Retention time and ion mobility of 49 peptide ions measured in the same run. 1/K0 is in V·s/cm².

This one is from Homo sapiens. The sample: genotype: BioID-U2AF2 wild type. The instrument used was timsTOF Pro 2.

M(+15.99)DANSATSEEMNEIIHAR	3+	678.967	59.7	0.958
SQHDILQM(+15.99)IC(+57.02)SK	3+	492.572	49.2	0.792
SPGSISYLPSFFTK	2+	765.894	85.3	1.032
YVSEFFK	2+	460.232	56.2	0.822
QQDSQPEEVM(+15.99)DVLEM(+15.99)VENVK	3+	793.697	84.7	1.039
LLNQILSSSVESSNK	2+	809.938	65.0	1.090
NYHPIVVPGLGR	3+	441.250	58.0	0.855
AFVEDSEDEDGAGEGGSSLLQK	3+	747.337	60.0	1.038
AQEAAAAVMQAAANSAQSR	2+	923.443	59.4	1.259
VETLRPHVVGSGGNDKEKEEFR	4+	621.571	34.3	0.940
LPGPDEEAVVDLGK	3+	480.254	37.6	0.825
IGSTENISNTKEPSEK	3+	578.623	29.1	0.874
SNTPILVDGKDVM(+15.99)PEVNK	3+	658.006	55.1	0.900
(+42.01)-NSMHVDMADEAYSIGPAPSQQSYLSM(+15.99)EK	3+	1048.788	62.7	1.064
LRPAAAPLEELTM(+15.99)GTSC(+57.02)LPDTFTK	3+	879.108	82.5	0.994
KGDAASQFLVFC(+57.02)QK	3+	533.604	62.0	0.843
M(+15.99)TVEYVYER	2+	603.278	43.3	0.951
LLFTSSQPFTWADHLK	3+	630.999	84.1	0.901
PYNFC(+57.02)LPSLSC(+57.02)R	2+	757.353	75.9	1.035
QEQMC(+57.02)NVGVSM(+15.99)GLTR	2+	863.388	49.7	1.074
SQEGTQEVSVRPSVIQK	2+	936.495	42.3	1.166
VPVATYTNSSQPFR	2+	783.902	54.3	1.061
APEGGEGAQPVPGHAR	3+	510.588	28.6	0.836
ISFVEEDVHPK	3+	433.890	48.4	0.773
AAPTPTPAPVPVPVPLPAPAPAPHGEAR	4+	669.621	77.4	0.978
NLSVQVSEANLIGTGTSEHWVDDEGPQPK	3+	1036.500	77.1	1.072
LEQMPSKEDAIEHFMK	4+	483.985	58.3	0.831
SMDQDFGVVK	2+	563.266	53.1	0.916
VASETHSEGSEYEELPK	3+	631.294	38.9	0.938
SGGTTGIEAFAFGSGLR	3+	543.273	79.3	0.869
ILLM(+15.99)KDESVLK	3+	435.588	51.0	0.805
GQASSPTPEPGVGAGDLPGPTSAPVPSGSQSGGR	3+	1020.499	63.7	1.055
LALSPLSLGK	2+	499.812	70.2	0.866
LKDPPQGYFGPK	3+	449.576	42.3	0.831
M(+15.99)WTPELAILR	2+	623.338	80.3	0.953
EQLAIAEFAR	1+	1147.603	65.7	1.422
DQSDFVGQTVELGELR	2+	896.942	79.4	1.114
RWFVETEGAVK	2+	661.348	51.5	0.992
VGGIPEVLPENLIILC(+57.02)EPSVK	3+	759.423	100.4	1.005
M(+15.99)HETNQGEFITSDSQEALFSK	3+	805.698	61.2	0.971
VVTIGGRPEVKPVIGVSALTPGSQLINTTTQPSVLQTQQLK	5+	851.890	84.6	1.024
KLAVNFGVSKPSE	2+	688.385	51.0	0.993
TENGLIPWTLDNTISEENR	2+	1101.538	86.8	1.229
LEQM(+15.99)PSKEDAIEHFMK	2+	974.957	51.2	1.166
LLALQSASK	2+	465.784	44.0	0.840
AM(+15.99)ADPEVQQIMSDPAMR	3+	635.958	67.2	0.937
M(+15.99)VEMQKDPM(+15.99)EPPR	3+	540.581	30.4	0.859
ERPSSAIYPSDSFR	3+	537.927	47.1	0.864
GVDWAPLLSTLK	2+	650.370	90.8	0.959